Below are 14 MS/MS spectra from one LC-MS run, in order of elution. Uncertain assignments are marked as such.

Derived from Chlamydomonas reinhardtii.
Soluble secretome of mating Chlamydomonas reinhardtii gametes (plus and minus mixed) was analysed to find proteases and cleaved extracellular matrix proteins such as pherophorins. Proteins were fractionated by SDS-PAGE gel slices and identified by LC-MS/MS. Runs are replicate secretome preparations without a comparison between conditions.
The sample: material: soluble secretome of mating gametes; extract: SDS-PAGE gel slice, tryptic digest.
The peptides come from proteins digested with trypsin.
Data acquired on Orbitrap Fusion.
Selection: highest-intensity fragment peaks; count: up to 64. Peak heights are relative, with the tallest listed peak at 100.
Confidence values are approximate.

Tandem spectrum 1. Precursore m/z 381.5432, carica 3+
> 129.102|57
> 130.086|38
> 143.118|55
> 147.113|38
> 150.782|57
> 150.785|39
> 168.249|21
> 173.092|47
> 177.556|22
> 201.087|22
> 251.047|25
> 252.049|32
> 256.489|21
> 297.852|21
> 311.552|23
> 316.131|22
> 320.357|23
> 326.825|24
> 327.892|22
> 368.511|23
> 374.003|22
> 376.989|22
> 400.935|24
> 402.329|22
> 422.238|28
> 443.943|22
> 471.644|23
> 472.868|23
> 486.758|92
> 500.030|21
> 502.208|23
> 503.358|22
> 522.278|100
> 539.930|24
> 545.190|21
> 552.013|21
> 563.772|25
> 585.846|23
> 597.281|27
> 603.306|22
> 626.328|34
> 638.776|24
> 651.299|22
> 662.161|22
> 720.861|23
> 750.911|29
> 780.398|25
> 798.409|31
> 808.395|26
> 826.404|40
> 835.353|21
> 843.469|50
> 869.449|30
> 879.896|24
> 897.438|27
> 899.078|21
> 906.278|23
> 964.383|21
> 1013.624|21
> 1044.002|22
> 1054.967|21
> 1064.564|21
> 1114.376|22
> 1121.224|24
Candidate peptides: none found

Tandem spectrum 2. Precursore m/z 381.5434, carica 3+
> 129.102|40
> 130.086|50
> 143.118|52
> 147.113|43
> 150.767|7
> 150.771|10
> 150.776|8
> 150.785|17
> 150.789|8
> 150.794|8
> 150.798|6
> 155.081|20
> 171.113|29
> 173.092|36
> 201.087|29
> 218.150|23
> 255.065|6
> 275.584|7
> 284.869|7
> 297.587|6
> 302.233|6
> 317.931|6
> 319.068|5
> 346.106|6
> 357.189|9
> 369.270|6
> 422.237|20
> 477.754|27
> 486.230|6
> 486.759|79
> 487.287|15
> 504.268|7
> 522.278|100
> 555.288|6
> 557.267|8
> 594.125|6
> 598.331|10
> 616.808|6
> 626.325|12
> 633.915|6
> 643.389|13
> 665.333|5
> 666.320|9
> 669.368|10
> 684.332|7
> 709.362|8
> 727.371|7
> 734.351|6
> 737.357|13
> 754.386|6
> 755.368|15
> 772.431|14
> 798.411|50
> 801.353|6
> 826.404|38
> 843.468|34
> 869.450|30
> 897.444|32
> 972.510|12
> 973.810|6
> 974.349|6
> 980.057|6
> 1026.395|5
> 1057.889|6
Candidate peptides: unknown

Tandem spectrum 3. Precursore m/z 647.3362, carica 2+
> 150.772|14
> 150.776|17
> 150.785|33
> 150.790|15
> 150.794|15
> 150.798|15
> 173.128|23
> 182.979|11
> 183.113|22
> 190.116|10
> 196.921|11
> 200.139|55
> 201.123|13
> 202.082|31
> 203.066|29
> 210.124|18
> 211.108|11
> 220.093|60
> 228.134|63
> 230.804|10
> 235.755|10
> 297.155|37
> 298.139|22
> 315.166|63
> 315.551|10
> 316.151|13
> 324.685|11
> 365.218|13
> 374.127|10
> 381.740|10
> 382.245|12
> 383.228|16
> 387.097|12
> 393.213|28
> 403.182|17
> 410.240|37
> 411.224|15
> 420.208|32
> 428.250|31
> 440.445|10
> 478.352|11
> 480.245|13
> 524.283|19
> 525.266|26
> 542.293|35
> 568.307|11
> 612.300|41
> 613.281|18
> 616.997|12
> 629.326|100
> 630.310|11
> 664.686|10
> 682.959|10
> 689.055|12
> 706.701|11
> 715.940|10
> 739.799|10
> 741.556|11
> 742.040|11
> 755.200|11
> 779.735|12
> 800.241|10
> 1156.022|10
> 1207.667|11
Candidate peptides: no reliable match

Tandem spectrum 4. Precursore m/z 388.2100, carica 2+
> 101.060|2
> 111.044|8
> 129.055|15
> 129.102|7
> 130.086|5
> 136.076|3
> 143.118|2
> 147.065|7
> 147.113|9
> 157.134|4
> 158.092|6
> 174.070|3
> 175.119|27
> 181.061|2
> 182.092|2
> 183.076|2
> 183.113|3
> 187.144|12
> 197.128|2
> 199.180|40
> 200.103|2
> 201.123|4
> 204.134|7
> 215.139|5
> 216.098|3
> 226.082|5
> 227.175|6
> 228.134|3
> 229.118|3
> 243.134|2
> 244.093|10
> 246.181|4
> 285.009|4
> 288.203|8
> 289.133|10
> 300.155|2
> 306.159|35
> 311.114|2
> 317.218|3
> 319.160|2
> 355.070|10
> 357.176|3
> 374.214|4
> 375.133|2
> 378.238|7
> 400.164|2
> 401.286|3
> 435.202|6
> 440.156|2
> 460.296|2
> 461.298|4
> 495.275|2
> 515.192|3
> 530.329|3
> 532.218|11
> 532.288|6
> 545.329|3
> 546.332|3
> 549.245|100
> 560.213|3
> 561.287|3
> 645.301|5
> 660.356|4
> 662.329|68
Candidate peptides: {"LDAGLMR": "85%", "something unlisted": "15%"}
Monoisotopic mass: 774.4058 Da | Mass error: -0.5 ppm
Explained peaks:
> 101.060|2 [?]
> 111.044|8 [?]
> 129.055|15 [?]
> 129.102|7 [?]
> 130.086|5 [?]
> 136.076|3 [?]
> 143.118|2 [?]
> 147.065|7 [?]
> 147.113|9 [?]
> 157.134|4 [?]
> 158.092|6 [y_1-NH3]
> 174.070|3 [?]
> 175.119|27 [y_1]
> 181.061|2 [?]
> 182.092|2 [?]
> 183.076|2 [?]
> 183.113|3 [?]
> 187.144|12 [?]
> 197.128|2 [?]
> 199.180|40 [?]
> 200.103|2 [?]
> 201.123|4 [a_2]
> 204.134|7 [?]
> 215.139|5 [?]
> 216.098|3 [?]
> 226.082|5 [?]
> 227.175|6 [?]
> 228.134|3 [?]
> 229.118|3 [b_2]
> 243.134|2 [?]
> 244.093|10 [int. DAG]
> 246.181|4 [?]
> 285.009|4 [?]
> 288.203|8 [?]
> 289.133|10 [y_2-NH3]
> 300.155|2 [b_3]
> 306.159|35 [y_2]
> 311.114|2 [?]
> 317.218|3 [?]
> 319.160|2 [?]
> 355.070|10 [?]
> 357.176|3 [b_4]
> 374.214|4 [?]
> 375.133|2 [?]
> 378.238|7 [?]
> 400.164|2 [?]
> 401.286|3 [?]
> 435.202|6 [?]
> 440.156|2 [?]
> 460.296|2 [?]
> 461.298|4 [?]
> 495.275|2 [?]
> 515.192|3 [?]
> 530.329|3 [?]
> 532.218|11 [?]
> 532.288|6 [?]
> 545.329|3 [?]
> 546.332|3 [?]
> 549.245|100 [?]
> 560.213|3 [?]
> 561.287|3 [?]
> 645.301|5 [y_6-NH3]
> 660.356|4 [?]
> 662.329|68 [y_6]

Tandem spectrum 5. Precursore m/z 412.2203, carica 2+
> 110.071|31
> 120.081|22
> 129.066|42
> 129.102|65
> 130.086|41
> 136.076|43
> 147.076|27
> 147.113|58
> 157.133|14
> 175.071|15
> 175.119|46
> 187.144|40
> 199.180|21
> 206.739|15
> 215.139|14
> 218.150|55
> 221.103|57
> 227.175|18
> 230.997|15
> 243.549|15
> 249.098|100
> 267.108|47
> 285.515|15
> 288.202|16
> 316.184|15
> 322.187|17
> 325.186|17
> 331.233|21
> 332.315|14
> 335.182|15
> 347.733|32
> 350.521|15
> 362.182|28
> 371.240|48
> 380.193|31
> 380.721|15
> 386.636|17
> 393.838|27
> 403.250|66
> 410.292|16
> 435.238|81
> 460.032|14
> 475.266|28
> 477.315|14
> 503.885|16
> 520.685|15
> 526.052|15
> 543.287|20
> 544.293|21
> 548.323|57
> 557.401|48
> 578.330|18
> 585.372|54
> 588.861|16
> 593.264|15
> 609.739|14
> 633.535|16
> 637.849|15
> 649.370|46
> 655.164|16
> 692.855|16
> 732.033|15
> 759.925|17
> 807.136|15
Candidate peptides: {"SSTIM(+15.99)LR": "85%", "something unlisted": "15%"}
Monoisotopic mass: 822.4269 Da | Mass error: -1.1 ppm
Explained peaks:
> 110.071|31 [?]
> 120.081|22 [?]
> 129.066|42 [?]
> 129.102|65 [?]
> 130.086|41 [?]
> 136.076|43 [?]
> 147.076|27 [a_2]
> 147.113|58 [?]
> 157.133|14 [?]
> 175.071|15 [b_2]
> 175.119|46 [y_1]
> 187.144|40 [?]
> 199.180|21 [?]
> 206.739|15 [?]
> 215.139|14 [?]
> 218.150|55 [?]
> 221.103|57 [?]
> 227.175|18 [?]
> 230.997|15 [?]
> 243.549|15 [?]
> 249.098|100 [?]
> 267.108|47 [?]
> 285.515|15 [?]
> 288.202|16 [y_2]
> 316.184|15 [y_5-H2O²⁺]
> 322.187|17 [?]
> 325.186|17 [y_5²⁺]
> 331.233|21 [?]
> 332.315|14 [?]
> 335.182|15 [?]
> 347.733|32 [?]
> 350.521|15 [?]
> 362.182|28 [?]
> 371.240|48 [y_3-CH4SO]
> 380.193|31 [?]
> 380.721|15 [?]
> 386.636|17 [?]
> 393.838|27 [?]
> 403.250|66 [?]
> 410.292|16 [?]
> 435.238|81 [y_3]
> 460.032|14 [?]
> 475.266|28 [?]
> 477.315|14 [?]
> 503.885|16 [?]
> 520.685|15 [?]
> 526.052|15 [?]
> 543.287|20 [?]
> 544.293|21 [?]
> 548.323|57 [y_4]
> 557.401|48 [?]
> 578.330|18 [?]
> 585.372|54 [y_5-CH4SO]
> 588.861|16 [?]
> 593.264|15 [?]
> 609.739|14 [?]
> 633.535|16 [?]
> 637.849|15 [?]
> 649.370|46 [y_5]
> 655.164|16 [?]
> 692.855|16 [?]
> 732.033|15 [?]
> 759.925|17 [?]
> 807.136|15 [?]

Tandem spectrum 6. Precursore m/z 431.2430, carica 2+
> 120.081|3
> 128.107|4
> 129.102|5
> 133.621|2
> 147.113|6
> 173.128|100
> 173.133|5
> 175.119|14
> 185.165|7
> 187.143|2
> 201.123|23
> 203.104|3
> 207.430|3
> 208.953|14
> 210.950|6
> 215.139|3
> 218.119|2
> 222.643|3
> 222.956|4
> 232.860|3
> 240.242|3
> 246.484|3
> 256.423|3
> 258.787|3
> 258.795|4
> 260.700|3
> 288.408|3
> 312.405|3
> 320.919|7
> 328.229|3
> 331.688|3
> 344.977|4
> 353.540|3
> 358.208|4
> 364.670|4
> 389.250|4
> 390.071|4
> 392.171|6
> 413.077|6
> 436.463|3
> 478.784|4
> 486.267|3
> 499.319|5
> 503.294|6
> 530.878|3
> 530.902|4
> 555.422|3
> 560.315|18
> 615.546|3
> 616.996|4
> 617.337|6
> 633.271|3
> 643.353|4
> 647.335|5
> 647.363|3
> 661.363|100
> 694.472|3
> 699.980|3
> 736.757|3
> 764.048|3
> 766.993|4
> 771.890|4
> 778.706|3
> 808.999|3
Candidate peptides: {"SITGNLTR": "85%", "something unlisted": "15%"}
Monoisotopic mass: 860.4716 Da | Mass error: -0.2 ppm
Explained peaks:
> 120.081|3 [?]
> 128.107|4 [?]
> 129.102|5 [?]
> 133.621|2 [?]
> 147.113|6 [?]
> 173.128|100 [a_2]
> 173.133|5 [?]
> 175.119|14 [y_1]
> 185.165|7 [?]
> 187.143|2 [int. IT-CO]
> 201.123|23 [b_2]
> 203.104|3 [?]
> 207.430|3 [?]
> 208.953|14 [?]
> 210.950|6 [?]
> 215.139|3 [int. IT]
> 218.119|2 [?]
> 222.643|3 [?]
> 222.956|4 [?]
> 232.860|3 [?]
> 240.242|3 [?]
> 246.484|3 [?]
> 256.423|3 [?]
> 258.787|3 [?]
> 258.795|4 [?]
> 260.700|3 [?]
> 288.408|3 [?]
> 312.405|3 [?]
> 320.919|7 [?]
> 328.229|3 [?]
> 331.688|3 [?]
> 344.977|4 [?]
> 353.540|3 [?]
> 358.208|4 [?]
> 364.670|4 [?]
> 389.250|4 [y_3]
> 390.071|4 [?]
> 392.171|6 [?]
> 413.077|6 [?]
> 436.463|3 [?]
> 478.784|4 [?]
> 486.267|3 [y_4-NH3]
> 499.319|5 [?]
> 503.294|6 [y_4]
> 530.878|3 [?]
> 530.902|4 [?]
> 555.422|3 [?]
> 560.315|18 [y_5]
> 615.546|3 [?]
> 616.996|4 [?]
> 617.337|6 [?]
> 633.271|3 [?]
> 643.353|4 [y_6-H2O]
> 647.335|5 [?]
> 647.363|3 [?]
> 661.363|100 [y_6]
> 694.472|3 [?]
> 699.980|3 [?]
> 736.757|3 [?]
> 764.048|3 [?]
> 766.993|4 [?]
> 771.890|4 [?]
> 778.706|3 [?]
> 808.999|3 [?]

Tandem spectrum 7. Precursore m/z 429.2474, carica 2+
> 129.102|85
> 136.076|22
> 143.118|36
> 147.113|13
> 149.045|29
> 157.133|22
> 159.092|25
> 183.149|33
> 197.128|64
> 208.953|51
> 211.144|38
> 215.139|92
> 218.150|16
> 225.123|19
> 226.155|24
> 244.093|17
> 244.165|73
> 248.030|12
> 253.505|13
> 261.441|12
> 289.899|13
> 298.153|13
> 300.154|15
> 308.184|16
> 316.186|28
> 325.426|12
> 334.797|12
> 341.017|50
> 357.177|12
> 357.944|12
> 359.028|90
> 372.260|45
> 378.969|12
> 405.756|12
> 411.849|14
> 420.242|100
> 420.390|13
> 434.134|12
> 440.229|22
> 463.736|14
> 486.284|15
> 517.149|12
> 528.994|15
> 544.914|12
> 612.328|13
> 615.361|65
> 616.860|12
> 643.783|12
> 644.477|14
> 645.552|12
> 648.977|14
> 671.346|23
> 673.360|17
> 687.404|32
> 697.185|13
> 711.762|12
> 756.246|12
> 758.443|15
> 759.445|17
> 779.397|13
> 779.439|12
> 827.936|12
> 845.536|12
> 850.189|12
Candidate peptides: {"ELGWKPK": "70%", "something unlisted": "30%"}
Explained peaks:
> 129.102|85 [y_1-H2O]
> 136.076|22 [?]
> 143.118|36 [?]
> 147.113|13 [y_1]
> 149.045|29 [?]
> 157.133|22 [?]
> 159.092|25 [immonium W]
> 183.149|33 [?]
> 197.128|64 [?]
> 208.953|51 [?]
> 211.144|38 [?]
> 215.139|92 [a_2]
> 218.150|16 [?]
> 225.123|19 [b_2-H2O]
> 226.155|24 [y_2-H2O]
> 244.093|17 [?]
> 244.165|73 [y_2]
> 248.030|12 [?]
> 253.505|13 [?]
> 261.441|12 [?]
> 289.899|13 [?]
> 298.153|13 [?]
> 300.154|15 [b_3]
> 308.184|16 [y_5²⁺]
> 316.186|28 [?]
> 325.426|12 [?]
> 334.797|12 [?]
> 341.017|50 [?]
> 357.177|12 [?]
> 357.944|12 [?]
> 359.028|90 [?]
> 372.260|45 [y_3]
> 378.969|12 [?]
> 405.756|12 [?]
> 411.849|14 [?]
> 420.242|100 [prec-H2O²⁺]
> 420.390|13 [?]
> 434.134|12 [?]
> 440.229|22 [?]
> 463.736|14 [?]
> 486.284|15 [?]
> 517.149|12 [?]
> 528.994|15 [?]
> 544.914|12 [?]
> 612.328|13 [?]
> 615.361|65 [y_5]
> 616.860|12 [?]
> 643.783|12 [?]
> 644.477|14 [?]
> 645.552|12 [?]
> 648.977|14 [?]
> 671.346|23 [?]
> 673.360|17 [?]
> 687.404|32 [?]
> 697.185|13 [?]
> 711.762|12 [?]
> 756.246|12 [?]
> 758.443|15 [?]
> 759.445|17 [?]
> 779.397|13 [?]
> 779.439|12 [?]
> 827.936|12 [?]
> 845.536|12 [?]
> 850.189|12 [?]

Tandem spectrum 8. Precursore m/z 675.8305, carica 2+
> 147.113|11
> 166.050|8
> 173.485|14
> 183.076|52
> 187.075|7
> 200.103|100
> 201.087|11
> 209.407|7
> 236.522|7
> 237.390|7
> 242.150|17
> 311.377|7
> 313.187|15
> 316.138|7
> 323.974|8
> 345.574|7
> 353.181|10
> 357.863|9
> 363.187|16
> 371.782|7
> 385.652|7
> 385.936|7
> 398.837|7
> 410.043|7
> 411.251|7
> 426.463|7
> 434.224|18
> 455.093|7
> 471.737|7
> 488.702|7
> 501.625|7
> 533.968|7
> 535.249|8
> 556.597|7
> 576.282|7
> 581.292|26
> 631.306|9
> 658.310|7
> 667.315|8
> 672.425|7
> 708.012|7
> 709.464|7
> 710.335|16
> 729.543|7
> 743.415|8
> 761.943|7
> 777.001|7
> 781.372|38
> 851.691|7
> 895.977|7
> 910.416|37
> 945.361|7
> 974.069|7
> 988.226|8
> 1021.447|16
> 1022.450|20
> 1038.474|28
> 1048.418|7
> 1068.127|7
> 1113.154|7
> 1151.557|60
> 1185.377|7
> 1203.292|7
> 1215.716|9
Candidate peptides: unidentified

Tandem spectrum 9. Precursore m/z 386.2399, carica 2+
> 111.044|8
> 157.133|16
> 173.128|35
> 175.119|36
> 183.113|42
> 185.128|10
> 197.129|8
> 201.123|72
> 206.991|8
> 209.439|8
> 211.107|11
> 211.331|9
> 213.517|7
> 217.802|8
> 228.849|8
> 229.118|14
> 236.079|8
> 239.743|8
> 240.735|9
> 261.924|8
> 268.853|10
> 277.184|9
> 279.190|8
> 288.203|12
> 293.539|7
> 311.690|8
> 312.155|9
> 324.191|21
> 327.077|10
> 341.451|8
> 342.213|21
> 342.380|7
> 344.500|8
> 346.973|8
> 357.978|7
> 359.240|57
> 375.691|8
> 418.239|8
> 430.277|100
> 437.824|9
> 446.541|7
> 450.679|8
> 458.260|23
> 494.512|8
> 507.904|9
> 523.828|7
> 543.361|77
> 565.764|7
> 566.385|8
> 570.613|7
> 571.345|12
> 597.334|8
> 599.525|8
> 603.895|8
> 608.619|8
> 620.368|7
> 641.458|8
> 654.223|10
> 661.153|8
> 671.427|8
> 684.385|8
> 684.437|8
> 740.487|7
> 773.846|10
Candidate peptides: {"EVLAALR": "90%"}
Monoisotopic mass: 770.4650 Da | Mass error: +0.3 ppm
Explained peaks:
> 111.044|8 [?]
> 157.133|16 [int. LA-CO]
> 173.128|35 [?]
> 175.119|36 [y_1]
> 183.113|42 [?]
> 185.128|10 [int. LA]
> 197.129|8 [?]
> 201.123|72 [a_2]
> 206.991|8 [?]
> 209.439|8 [?]
> 211.107|11 [b_2-H2O]
> 211.331|9 [?]
> 213.517|7 [?]
> 217.802|8 [?]
> 228.849|8 [?]
> 229.118|14 [b_2]
> 236.079|8 [?]
> 239.743|8 [?]
> 240.735|9 [?]
> 261.924|8 [?]
> 268.853|10 [?]
> 277.184|9 [?]
> 279.190|8 [?]
> 288.203|12 [y_2]
> 293.539|7 [?]
> 311.690|8 [?]
> 312.155|9 [?]
> 324.191|21 [b_3-H2O]
> 327.077|10 [?]
> 341.451|8 [?]
> 342.213|21 [y_3-NH3]
> 342.380|7 [?]
> 344.500|8 [?]
> 346.973|8 [?]
> 357.978|7 [?]
> 359.240|57 [y_3]
> 375.691|8 [?]
> 418.239|8 [?]
> 430.277|100 [y_4]
> 437.824|9 [?]
> 446.541|7 [?]
> 450.679|8 [?]
> 458.260|23 [?]
> 494.512|8 [?]
> 507.904|9 [?]
> 523.828|7 [?]
> 543.361|77 [y_5]
> 565.764|7 [?]
> 566.385|8 [?]
> 570.613|7 [?]
> 571.345|12 [?]
> 597.334|8 [?]
> 599.525|8 [?]
> 603.895|8 [?]
> 608.619|8 [?]
> 620.368|7 [?]
> 641.458|8 [?]
> 654.223|10 [?]
> 661.153|8 [?]
> 671.427|8 [?]
> 684.385|8 [?]
> 684.437|8 [?]
> 740.487|7 [?]
> 773.846|10 [?]

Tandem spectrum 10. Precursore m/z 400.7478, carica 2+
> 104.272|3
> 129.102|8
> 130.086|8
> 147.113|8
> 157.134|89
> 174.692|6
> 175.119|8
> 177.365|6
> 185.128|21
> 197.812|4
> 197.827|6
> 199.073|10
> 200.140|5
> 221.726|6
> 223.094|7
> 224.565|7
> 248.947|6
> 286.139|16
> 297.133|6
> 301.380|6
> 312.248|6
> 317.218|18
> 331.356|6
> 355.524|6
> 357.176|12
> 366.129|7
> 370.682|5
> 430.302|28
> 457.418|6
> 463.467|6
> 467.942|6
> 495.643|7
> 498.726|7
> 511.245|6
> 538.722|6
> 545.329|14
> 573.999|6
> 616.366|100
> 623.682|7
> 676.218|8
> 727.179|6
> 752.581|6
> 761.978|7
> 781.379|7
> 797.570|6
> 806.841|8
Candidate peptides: unidentified

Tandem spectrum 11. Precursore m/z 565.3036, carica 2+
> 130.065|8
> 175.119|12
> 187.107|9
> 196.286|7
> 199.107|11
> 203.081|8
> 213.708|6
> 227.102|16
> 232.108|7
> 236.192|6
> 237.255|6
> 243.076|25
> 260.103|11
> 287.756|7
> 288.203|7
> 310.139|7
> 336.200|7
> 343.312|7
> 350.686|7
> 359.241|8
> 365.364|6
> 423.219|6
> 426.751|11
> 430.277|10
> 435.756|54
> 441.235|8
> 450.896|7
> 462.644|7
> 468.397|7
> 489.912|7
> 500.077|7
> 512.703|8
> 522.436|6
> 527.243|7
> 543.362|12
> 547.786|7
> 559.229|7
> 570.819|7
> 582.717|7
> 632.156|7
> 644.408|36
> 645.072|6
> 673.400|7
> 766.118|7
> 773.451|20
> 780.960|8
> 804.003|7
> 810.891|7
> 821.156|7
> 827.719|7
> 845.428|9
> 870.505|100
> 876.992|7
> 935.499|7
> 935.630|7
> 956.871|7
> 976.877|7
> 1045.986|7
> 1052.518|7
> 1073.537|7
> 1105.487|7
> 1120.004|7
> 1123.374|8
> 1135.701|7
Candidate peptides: none found

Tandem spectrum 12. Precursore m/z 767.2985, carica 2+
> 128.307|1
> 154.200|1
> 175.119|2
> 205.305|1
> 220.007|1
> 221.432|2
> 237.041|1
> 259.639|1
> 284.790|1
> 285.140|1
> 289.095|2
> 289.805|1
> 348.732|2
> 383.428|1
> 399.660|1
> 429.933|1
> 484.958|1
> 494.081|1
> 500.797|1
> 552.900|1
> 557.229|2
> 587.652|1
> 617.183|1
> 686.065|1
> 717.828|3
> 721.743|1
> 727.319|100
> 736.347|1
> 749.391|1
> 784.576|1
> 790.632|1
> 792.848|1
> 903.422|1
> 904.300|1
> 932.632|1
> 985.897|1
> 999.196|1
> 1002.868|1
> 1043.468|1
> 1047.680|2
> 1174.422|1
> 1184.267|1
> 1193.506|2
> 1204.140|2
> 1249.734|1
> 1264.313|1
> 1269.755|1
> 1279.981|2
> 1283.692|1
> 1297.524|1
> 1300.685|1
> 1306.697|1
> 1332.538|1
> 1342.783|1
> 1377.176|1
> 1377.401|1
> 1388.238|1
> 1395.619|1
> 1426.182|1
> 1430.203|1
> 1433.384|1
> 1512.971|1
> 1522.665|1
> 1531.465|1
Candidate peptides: unknown

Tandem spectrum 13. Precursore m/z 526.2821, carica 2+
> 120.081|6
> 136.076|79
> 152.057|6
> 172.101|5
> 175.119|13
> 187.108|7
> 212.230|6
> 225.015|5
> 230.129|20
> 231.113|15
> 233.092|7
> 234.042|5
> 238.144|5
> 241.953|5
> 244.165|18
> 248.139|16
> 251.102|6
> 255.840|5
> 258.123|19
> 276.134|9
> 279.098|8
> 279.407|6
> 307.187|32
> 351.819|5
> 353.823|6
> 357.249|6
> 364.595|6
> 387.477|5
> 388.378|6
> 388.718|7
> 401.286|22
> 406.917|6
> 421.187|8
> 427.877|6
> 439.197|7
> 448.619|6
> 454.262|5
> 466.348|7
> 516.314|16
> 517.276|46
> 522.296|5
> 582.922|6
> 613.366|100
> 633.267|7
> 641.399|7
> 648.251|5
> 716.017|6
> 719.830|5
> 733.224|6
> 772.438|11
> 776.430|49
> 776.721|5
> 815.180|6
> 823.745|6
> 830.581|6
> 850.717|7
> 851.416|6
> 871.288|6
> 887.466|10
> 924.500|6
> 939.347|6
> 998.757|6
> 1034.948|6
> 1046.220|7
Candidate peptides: {"FGALM(+15.99)DLLR": "25%", "something unlisted": "75%"}
Explained peaks:
> 120.081|6 [immonium F]
> 136.076|79 [?]
> 152.057|6 [?]
> 172.101|5 [?]
> 175.119|13 [y_1]
> 187.108|7 [?]
> 212.230|6 [?]
> 225.015|5 [?]
> 230.129|20 [?]
> 231.113|15 [?]
> 233.092|7 [?]
> 234.042|5 [?]
> 238.144|5 [?]
> 241.953|5 [?]
> 244.165|18 [?]
> 248.139|16 [a_3]
> 251.102|6 [?]
> 255.840|5 [?]
> 258.123|19 [b_3-H2O]
> 276.134|9 [b_3]
> 279.098|8 [?]
> 279.407|6 [?]
> 307.187|32 [?]
> 351.819|5 [?]
> 353.823|6 [?]
> 357.249|6 [?]
> 364.595|6 [?]
> 387.477|5 [?]
> 388.378|6 [?]
> 388.718|7 [y_6²⁺]
> 401.286|22 [y_3]
> 406.917|6 [?]
> 421.187|8 [?]
> 427.877|6 [?]
> 439.197|7 [?]
> 448.619|6 [?]
> 454.262|5 [?]
> 466.348|7 [?]
> 516.314|16 [y_4]
> 517.276|46 [prec-H2O²⁺]
> 522.296|5 [?]
> 582.922|6 [?]
> 613.366|100 [?]
> 633.267|7 [b_6-H2O]
> 641.399|7 [?]
> 648.251|5 [?]
> 716.017|6 [?]
> 719.830|5 [?]
> 733.224|6 [?]
> 772.438|11 [?]
> 776.430|49 [y_6]
> 776.721|5 [?]
> 815.180|6 [?]
> 823.745|6 [?]
> 830.581|6 [?]
> 850.717|7 [?]
> 851.416|6 [?]
> 871.288|6 [?]
> 887.466|10 [y_8-NH3]
> 924.500|6 [?]
> 939.347|6 [?]
> 998.757|6 [?]
> 1034.948|6 [?]
> 1046.220|7 [?]

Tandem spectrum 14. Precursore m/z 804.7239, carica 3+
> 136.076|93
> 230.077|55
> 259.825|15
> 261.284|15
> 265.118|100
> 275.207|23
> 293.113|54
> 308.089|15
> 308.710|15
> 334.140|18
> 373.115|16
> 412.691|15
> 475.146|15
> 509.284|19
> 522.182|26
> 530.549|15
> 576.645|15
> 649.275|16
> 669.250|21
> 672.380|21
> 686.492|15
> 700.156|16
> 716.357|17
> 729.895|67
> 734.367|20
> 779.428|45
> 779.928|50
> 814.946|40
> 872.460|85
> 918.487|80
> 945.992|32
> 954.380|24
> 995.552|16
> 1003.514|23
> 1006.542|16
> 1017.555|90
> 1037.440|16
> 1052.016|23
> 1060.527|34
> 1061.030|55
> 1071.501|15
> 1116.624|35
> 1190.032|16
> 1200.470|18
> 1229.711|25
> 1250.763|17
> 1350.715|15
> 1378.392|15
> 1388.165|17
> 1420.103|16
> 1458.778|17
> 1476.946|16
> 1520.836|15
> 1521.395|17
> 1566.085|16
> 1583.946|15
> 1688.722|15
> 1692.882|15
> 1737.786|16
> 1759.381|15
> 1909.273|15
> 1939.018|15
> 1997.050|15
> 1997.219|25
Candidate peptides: unidentified